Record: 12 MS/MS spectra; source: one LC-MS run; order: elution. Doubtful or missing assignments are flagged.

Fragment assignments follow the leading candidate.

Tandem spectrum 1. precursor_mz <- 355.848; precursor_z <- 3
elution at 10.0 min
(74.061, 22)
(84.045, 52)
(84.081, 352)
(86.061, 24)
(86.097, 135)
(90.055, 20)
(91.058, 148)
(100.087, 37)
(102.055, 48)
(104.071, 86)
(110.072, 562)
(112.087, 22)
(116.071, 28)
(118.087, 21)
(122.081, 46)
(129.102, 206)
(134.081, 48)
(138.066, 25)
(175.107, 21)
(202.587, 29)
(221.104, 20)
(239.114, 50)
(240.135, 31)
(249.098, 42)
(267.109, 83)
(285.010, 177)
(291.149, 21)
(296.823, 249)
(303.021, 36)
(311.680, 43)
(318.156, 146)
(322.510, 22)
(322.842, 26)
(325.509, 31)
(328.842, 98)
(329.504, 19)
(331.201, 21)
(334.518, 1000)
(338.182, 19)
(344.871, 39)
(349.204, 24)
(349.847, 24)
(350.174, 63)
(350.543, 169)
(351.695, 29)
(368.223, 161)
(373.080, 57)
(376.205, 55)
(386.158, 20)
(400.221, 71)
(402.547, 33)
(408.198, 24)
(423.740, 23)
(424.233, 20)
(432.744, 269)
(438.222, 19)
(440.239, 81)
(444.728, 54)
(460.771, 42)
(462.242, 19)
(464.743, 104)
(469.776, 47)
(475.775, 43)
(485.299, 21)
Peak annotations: {"400.221": "y(6)++", "464.743": "y(7)++", "267.109": "b(2)", "202.587": "b(3)++", "368.223": "y(6)-CH4SO++", "432.744": "y(7)-CH4SO++", "249.098": "b(2)-H2O", "386.158": "b(3)-H2O", "239.114": "a(2)", "334.518": "precursor-CH4SO+++", "349.847": "precursor-H2O+++", "350.174": "precursor-NH3+++", "84.045": "Imm-E-H2O", "86.097": "Imm-L/I", "102.055": "Imm-E", "110.072": "Imm-H", "112.087": "Imm-R-NH3"}
Candidates:
1. HEHAM[+15.9949]RRL	65%

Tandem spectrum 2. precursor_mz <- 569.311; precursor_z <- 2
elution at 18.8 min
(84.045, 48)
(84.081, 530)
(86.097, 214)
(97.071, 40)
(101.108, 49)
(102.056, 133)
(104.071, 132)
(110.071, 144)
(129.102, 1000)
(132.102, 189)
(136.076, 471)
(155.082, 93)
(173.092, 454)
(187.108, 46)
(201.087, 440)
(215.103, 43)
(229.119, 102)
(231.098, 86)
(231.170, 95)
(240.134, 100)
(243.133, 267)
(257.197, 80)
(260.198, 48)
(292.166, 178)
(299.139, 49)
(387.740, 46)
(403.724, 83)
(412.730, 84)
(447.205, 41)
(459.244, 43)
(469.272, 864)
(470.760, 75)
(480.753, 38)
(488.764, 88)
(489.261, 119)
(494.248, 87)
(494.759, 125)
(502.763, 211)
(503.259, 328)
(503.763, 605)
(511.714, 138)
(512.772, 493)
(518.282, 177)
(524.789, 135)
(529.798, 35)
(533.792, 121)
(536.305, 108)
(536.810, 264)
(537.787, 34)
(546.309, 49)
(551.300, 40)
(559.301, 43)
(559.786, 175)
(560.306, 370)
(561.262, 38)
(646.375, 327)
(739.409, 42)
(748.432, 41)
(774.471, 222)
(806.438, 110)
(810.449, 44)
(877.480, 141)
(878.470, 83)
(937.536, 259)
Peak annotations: {"132.102": "y(1)", "518.282": "y(4)", "646.375": "y(5)", "774.471": "y(6)", "387.740": "y(6)++", "937.536": "y(7)", "469.272": "y(7)++", "533.792": "y(8)++", "201.087": "b(2)", "748.432": "b(6)", "877.480": "b(7)", "503.763": "b(8)++", "243.133": "y(2)-H2O", "524.789": "y(8)-H2O++", "494.759": "b(8)-H2O++", "173.092": "a(2)", "560.306": "precursor-H2O++", "257.197": "internal KK", "292.166": "internal YK", "84.045": "Imm-E-H2O", "84.081": "Imm-K-NH3", "86.097": "Imm-L/I", "101.108": "Imm-K", "102.056": "Imm-E", "136.076": "Imm-Y"}
Candidates:
1. AEYKKKEEL	99%
Formula: C51H84N12O17 | Calculated mass: 1136.6077 Da | Cleavages seen: 8 of 8 | Source protein: Structural maintenance of chromosomes protein 4 (SMC4, Q9NTJ3) | Residues: 1094-1102

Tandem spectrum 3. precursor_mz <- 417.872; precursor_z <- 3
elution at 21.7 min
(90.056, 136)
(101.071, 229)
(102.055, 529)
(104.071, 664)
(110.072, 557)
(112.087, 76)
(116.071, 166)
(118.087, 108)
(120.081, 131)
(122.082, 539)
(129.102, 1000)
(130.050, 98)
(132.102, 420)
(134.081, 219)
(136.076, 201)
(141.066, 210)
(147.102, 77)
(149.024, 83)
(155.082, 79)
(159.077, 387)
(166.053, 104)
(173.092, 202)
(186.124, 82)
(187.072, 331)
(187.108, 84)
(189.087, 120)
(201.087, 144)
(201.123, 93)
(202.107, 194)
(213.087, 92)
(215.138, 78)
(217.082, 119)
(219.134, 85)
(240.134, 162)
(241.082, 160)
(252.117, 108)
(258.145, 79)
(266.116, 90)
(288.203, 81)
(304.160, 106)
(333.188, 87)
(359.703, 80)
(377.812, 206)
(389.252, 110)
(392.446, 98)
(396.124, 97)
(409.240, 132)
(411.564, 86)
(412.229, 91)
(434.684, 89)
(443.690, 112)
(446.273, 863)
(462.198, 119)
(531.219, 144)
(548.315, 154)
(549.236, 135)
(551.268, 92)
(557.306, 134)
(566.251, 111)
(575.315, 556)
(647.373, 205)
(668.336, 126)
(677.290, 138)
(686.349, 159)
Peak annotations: {"132.102": "y(1)", "288.203": "y(2)", "389.252": "y(3)", "446.273": "y(4)", "575.315": "y(5)", "258.145": "b(2)", "462.198": "b(4)", "549.236": "b(5)", "677.290": "b(6)", "186.124": "y(3)-H2O++", "557.306": "y(5)-H2O", "686.349": "y(6)-NH3", "240.134": "b(2)-H2O", "531.219": "b(5)-H2O", "266.116": "b(5)-H2O++", "101.071": "Imm-Q", "102.055": "Imm-E", "112.087": "Imm-R-NH3"}
Candidates:
1. KEM[+15.9949]GSQEGTRL	99%
Formula: C49H86N16O20S | Calculated mass: 1250.5925 Da | Cleavages seen: 8 of 10 | Source protein: Telomerase-binding protein EST1A (SMG6, Q86US8) | Residues: 1165-1175

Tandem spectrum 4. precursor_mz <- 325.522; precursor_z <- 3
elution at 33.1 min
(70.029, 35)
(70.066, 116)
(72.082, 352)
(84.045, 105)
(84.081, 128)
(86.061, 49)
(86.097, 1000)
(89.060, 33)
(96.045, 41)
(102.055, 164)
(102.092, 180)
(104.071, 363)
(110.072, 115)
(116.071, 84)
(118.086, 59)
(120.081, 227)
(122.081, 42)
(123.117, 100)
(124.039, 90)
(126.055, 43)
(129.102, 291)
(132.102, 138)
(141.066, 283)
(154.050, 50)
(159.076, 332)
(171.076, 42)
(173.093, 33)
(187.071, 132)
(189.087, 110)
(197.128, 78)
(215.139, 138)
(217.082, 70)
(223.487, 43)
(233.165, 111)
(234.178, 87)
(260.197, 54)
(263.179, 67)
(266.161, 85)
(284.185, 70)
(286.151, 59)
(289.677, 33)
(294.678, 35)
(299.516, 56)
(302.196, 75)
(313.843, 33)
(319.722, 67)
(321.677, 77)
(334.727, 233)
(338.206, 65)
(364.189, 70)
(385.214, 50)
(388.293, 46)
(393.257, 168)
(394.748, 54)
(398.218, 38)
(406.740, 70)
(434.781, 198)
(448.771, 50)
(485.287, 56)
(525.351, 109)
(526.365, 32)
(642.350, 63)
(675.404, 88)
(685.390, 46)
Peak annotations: {"132.102": "y(1)", "260.197": "y(2)", "675.404": "y(6)", "338.206": "y(6)++", "394.748": "y(7)++", "187.071": "b(2)", "159.076": "a(2)", "84.045": "Imm-E-H2O", "84.081": "Imm-K-NH3", "86.097": "Imm-L/I", "102.055": "Imm-E"}
Candidates:
1. GEISEKAKL	95%
Formula: C42H75N11O15 | Calculated mass: 973.5444 Da | Cleavages seen: 4 of 8 | Source protein: E3 ubiquitin-protein ligase Mdm2 (MDM2, Q00987) | Residues: 339-347

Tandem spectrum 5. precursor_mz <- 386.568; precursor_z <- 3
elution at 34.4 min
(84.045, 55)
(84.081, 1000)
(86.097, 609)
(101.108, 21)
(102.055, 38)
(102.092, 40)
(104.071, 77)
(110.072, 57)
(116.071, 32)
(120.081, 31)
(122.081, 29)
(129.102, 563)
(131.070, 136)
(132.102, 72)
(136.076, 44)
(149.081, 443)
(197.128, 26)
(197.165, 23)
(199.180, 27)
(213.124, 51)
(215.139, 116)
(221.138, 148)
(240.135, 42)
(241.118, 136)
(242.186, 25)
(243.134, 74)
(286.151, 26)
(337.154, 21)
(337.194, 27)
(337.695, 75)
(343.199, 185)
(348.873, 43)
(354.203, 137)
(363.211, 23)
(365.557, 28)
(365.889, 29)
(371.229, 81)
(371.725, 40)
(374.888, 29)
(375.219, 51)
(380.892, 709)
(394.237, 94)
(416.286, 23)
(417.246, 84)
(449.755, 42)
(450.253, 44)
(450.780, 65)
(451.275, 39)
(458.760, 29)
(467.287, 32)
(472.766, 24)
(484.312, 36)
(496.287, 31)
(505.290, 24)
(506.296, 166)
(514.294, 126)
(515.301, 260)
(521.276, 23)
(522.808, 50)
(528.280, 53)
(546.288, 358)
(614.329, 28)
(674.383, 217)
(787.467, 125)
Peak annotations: {"132.102": "y(1)", "417.246": "y(3)", "546.288": "y(4)", "674.383": "y(5)", "337.695": "y(5)++", "787.467": "y(6)", "394.237": "y(6)++", "450.780": "y(7)++", "515.301": "y(8)++", "371.229": "b(3)", "484.312": "b(4)", "243.134": "y(2)-H2O", "528.280": "y(4)-H2O", "506.296": "y(8)-H2O++", "240.135": "b(2)-H2O", "241.118": "b(2)-NH3", "354.203": "b(3)-NH3", "467.287": "b(4)-NH3", "505.290": "b(8)-NH3++", "101.108": "a(1)", "380.892": "precursor-NH3+++", "242.186": "internal LK", "286.151": "internal ER", "84.045": "Imm-E-H2O", "84.081": "Imm-K-NH3", "86.097": "Imm-L/I", "102.055": "Imm-E"}
Candidates:
1. KEILKEREL	99%
Formula: C51H92N14O16 | Calculated mass: 1156.6816 Da | Cleavages seen: 7 of 8 | Source protein: Tyrosine--tRNA ligase, cytoplasmic (YARS1, P54577) | Residues: 28-36

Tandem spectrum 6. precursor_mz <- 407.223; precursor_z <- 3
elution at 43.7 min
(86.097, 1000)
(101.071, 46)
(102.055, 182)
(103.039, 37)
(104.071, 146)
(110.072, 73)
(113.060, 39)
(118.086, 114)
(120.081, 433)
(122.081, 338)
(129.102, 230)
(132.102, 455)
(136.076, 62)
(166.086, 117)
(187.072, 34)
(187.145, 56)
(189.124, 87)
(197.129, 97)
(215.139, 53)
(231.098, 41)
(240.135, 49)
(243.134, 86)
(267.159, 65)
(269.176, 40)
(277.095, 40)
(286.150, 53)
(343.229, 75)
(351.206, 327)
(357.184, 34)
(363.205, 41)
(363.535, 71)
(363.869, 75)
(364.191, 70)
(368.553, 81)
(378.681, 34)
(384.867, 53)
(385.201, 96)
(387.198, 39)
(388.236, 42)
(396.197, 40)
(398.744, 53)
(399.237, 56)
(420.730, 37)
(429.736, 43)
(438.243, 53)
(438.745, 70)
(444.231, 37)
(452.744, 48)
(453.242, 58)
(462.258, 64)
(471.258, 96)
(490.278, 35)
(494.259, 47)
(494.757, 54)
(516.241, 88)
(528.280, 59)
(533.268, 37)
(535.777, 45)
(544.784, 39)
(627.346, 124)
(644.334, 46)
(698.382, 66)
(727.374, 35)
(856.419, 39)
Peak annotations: {"132.102": "y(1)", "286.150": "b(2)", "387.198": "b(3)", "516.241": "b(4)", "644.334": "b(5)", "429.736": "b(7)++", "544.784": "b(9)++", "243.134": "y(2)-H2O", "727.374": "b(6)-H2O", "364.191": "b(6)-H2O++", "420.730": "b(7)-H2O++", "471.258": "b(8)-H2O++", "535.777": "b(9)-H2O++", "86.097": "Imm-L/I", "102.055": "Imm-E"}
Candidates:
1. RETEKTLTEL	99%
Formula: C51H90N14O20 | Calculated mass: 1218.6456 Da | Cleavages seen: 6 of 9 | Source protein: Synaptosomal-associated protein 23 (SNAP23, O00161) | Residues: 67-76

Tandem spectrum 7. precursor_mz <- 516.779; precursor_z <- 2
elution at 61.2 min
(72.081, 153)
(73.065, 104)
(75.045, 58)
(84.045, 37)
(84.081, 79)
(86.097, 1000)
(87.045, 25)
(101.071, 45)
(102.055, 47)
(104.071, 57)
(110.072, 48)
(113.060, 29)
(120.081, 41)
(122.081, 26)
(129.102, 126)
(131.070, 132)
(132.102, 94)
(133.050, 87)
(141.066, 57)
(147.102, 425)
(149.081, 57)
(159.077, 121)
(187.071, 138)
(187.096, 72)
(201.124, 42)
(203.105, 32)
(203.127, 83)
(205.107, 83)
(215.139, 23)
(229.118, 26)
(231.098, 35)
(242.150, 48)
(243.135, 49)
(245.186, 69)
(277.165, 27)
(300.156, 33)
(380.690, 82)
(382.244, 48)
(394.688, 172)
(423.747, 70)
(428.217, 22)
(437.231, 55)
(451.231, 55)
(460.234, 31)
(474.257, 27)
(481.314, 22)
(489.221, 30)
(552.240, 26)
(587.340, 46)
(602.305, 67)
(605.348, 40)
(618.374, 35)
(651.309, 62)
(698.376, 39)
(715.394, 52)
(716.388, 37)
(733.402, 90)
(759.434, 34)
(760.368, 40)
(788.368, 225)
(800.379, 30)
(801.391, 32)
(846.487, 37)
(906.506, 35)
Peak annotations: {"132.102": "y(1)", "245.186": "y(2)", "382.244": "y(3)", "481.314": "y(4)", "618.374": "y(5)", "733.402": "y(6)", "846.487": "y(7)", "423.747": "y(7)++", "187.071": "b(2)", "300.156": "b(3)", "552.240": "b(5)", "651.309": "b(6)", "788.368": "b(7)", "394.688": "b(7)++", "451.231": "b(8)++", "715.394": "y(6)-H2O", "159.077": "a(2)", "201.124": "internal ID-CO", "215.139": "internal EI-CO", "229.118": "internal ID", "243.135": "internal EI", "489.221": "internal DHVH", "72.081": "Imm-V", "84.045": "Imm-E-H2O", "86.097": "Imm-L/I", "102.055": "Imm-E", "110.072": "Imm-H"}
Candidates:
1. GEIDHVHIL	99%
Formula: C46H73N13O14 | Calculated mass: 1031.5400 Da | Cleavages seen: 7 of 8 | Source protein: BTB/POZ domain-containing protein 9 (BTBD9, Q96Q07) | Residues: 14-22

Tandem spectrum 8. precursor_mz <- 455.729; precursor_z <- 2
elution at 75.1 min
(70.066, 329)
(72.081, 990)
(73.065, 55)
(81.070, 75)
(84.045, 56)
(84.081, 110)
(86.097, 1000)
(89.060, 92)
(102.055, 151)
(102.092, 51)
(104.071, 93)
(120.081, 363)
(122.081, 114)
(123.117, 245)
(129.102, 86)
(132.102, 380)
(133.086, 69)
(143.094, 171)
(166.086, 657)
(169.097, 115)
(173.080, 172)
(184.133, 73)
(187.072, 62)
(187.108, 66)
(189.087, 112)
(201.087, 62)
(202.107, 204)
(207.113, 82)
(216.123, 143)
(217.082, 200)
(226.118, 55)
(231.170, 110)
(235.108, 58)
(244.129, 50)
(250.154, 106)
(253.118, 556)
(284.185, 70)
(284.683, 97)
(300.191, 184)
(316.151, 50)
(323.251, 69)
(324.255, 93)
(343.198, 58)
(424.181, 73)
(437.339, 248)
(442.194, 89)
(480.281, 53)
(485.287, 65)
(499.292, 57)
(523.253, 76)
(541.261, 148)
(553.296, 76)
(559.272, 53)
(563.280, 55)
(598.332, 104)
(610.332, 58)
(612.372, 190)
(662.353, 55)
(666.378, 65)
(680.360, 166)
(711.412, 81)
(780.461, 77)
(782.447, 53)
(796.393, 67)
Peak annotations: {"166.086": "y(1)", "253.118": "y(2)", "217.082": "b(2)", "316.151": "b(3)", "559.272": "b(6)", "235.108": "y(2)-H2O", "442.194": "b(5)-H2O", "541.261": "b(6)-H2O", "189.087": "a(2)", "226.118": "internal VGS-H2O", "244.129": "internal VGS", "343.198": "internal VGSV", "72.081": "Imm-V", "84.045": "Imm-E-H2O", "102.055": "Imm-E", "120.081": "Imm-F"}
Candidates:
1. SEVGSVVSF	95%
Formula: C40H63N9O15 | Calculated mass: 909.4444 Da | Cleavages seen: 5 of 8 | Source protein: Cleavage stimulation factor subunit 2 tau variant (CSTF2T, Q9H0L4) | Residues: 37-45

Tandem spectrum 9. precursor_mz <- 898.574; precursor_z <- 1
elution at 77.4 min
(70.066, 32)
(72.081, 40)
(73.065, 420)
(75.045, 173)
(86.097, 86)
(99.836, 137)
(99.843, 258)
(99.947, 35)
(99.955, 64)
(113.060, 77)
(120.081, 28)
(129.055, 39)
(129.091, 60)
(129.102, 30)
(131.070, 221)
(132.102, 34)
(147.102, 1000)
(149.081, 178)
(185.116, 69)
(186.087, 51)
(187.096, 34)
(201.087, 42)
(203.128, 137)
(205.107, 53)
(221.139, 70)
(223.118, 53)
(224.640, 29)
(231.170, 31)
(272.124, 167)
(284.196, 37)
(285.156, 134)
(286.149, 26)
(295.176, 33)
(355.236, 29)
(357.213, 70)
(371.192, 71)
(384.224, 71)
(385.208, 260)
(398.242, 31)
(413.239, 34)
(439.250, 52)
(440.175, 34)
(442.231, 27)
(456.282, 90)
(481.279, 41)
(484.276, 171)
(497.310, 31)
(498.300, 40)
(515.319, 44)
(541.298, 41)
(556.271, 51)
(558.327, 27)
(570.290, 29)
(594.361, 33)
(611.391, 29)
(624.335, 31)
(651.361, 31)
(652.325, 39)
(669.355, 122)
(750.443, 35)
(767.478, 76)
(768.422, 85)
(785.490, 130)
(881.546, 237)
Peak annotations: {"132.102": "y(1)", "231.170": "y(2)", "286.149": "b(2)", "498.300": "b(4)", "611.391": "b(5)", "767.478": "b(7)", "481.279": "b(4)-NH3", "594.361": "b(5)-NH3", "750.443": "b(7)-NH3", "881.546": "precursor-NH3", "72.081": "Imm-V", "86.097": "Imm-L/I"}
Candidates:
1. REIVIGVL	55%
2. VERLLGVL	35%
The fragments do not clearly separate these candidates.

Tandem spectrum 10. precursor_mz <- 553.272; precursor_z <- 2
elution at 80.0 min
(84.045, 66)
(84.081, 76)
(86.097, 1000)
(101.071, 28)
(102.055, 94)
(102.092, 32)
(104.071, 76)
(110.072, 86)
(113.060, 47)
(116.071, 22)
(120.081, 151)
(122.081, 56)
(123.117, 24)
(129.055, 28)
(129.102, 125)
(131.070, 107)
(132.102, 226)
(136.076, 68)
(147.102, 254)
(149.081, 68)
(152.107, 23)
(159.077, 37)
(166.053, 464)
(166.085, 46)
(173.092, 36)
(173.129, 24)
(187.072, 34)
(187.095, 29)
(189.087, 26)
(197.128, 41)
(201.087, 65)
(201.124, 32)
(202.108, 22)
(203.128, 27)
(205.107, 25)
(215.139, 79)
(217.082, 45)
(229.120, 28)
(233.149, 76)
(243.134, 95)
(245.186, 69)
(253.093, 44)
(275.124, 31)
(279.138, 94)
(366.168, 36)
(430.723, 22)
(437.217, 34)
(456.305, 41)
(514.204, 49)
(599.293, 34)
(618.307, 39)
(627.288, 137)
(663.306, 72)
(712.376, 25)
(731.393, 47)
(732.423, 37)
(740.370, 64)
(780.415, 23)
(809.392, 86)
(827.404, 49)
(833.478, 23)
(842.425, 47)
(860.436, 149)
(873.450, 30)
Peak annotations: {"166.053": "y(1)", "279.138": "y(2)", "366.168": "y(3)", "253.093": "b(2)", "514.204": "b(4)", "627.288": "b(5)", "740.370": "b(6)", "827.404": "b(7)", "102.055": "y(1)-CH4SO", "215.139": "y(2)-CH4SO", "809.392": "b(7)-H2O", "599.293": "a(5)", "712.376": "a(6)", "173.129": "internal IS-CO", "201.124": "internal IS", "86.097": "Imm-L/I", "110.072": "Imm-H", "120.081": "Imm-F"}
Candidates:
1. HDFNLISIM[+15.9949]	99%
Formula: C49H76N12O15S | Calculated mass: 1104.5274 Da | Cleavages seen: 6 of 8 | Source protein: Polycomb protein SUZ12 (SUZ12, Q15022) | Residues: 664-672

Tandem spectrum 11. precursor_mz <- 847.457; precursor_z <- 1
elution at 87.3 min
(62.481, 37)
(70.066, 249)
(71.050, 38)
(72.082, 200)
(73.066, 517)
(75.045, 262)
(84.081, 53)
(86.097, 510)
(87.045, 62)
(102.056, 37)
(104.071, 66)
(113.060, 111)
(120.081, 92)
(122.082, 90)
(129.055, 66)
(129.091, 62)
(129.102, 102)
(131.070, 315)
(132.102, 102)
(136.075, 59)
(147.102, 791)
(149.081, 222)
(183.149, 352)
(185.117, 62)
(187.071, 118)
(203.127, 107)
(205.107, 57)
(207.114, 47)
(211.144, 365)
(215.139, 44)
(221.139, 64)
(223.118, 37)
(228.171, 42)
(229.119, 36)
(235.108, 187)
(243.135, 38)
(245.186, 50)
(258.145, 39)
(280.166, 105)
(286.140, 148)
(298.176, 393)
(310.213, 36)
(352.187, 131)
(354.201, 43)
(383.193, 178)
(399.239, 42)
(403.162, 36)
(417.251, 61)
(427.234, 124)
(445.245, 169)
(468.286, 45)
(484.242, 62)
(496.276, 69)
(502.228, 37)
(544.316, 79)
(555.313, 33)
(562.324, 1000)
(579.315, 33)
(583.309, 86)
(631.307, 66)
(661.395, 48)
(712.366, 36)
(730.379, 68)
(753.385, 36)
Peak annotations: {"352.187": "y(3)", "562.324": "y(5)", "661.395": "y(6)", "187.071": "b(2)", "286.140": "b(3)", "383.193": "b(4)", "496.276": "b(5)", "583.309": "b(6)", "730.379": "b(7)", "544.316": "y(5)-H2O", "712.366": "b(7)-H2O", "258.145": "a(3)", "555.313": "a(6)", "280.166": "internal PIS-H2O", "298.176": "internal PIS", "310.213": "internal VPI", "445.245": "internal PISF", "70.066": "Imm-P", "72.082": "Imm-V", "86.097": "Imm-L/I", "102.056": "Imm-E", "120.081": "Imm-F"}
Candidates:
1. GEVPISFV	99%
Formula: C40H62N8O12 | Calculated mass: 846.4487 Da | Cleavages seen: 6 of 7 | Source protein: Dolichol-phosphate mannosyltransferase subunit 1 (DPM1, O60762) | Residues: 225-232

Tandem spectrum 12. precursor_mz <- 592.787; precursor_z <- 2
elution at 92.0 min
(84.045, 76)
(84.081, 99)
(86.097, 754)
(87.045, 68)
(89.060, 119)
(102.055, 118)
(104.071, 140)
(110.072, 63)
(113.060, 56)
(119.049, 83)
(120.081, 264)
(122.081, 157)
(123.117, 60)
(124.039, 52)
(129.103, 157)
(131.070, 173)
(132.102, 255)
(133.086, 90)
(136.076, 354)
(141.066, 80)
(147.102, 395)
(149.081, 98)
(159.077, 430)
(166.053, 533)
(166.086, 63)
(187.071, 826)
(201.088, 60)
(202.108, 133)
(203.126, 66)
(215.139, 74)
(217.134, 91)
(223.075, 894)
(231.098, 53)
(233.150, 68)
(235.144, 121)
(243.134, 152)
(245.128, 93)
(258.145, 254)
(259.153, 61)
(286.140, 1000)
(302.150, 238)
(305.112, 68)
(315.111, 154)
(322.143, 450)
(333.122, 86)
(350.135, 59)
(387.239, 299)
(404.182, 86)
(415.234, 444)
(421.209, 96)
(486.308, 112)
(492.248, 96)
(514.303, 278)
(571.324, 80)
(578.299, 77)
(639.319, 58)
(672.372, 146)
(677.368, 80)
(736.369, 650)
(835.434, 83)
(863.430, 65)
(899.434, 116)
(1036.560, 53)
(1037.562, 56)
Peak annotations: {"166.053": "y(1)", "223.075": "y(2)", "322.143": "y(3)", "492.248": "y(5)", "639.319": "y(6)", "736.369": "y(7)", "899.434": "y(8)", "187.071": "b(2)", "286.140": "b(3)", "863.430": "b(8)", "672.372": "y(7)-CH4SO", "159.077": "a(2)", "258.145": "a(3)", "835.434": "a(8)", "217.134": "internal PF-CO", "245.128": "internal PF", "302.150": "internal PFG", "415.234": "internal PFGI", "514.303": "internal PFGIV", "571.324": "internal PFGIVG", "84.045": "Imm-E-H2O", "86.097": "Imm-L/I", "102.055": "Imm-E", "120.081": "Imm-F", "136.076": "Imm-Y"}
Candidates:
1. GEVYPFGIVGM[+15.9949]	99%
Formula: C55H81N11O16S | Calculated mass: 1183.5583 Da | Cleavages seen: 8 of 10 | Source protein: Cold shock domain-containing protein E1 (CSDE1, O75534) | Residues: 629-639

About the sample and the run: Origin (species): Homo sapiens. Conditions of this sample: strain: HMy2.C1R transfected with HLA-B*40:02; material: B lymphoblastoid cells; extract: HLA class I-bound peptides (W6/32 immunoaffinity, acid elution). Was there a digestion step? No, the peptides were measured without protease treatment. Data were collected with HCD fragmentation on Q Exactive.